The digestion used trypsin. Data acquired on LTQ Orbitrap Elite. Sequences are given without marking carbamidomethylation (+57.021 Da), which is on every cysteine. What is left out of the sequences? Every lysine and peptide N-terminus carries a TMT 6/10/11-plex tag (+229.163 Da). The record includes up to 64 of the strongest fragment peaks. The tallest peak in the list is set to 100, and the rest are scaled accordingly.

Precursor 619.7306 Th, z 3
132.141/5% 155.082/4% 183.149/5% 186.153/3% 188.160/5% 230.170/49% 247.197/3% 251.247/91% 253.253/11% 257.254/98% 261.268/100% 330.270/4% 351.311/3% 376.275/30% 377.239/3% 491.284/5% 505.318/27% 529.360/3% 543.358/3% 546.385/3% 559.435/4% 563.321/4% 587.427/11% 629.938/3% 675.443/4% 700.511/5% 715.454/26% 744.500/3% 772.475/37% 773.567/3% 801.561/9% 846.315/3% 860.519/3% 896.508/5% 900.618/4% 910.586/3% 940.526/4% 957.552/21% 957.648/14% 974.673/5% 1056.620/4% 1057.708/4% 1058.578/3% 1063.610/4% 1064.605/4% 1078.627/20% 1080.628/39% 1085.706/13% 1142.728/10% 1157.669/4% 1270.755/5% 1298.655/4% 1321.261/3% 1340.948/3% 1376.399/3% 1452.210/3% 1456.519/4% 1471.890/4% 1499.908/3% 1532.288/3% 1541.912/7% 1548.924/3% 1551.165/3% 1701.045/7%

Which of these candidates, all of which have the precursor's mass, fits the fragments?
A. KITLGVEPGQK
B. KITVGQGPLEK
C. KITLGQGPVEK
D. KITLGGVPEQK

B (KITVGQGPLEK). Count of matched b and y ions: 7 for A, 16 for B, 8 for C and 7 for D.

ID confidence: 99%
Peak assignments:
230.170,tag ion
772.475,y5
376.275,y1
505.318,y2
715.454,y4
957.552,y7
957.648,b5
1085.706,b6
587.427,b1
1142.728,b7
801.561,b3
1270.755,y10
700.511,b2
1057.708,a6
559.435,a1
900.618,b4
1056.620,y8
940.526,y7-NH3
1157.669,y9
543.358,b6++
773.567,a3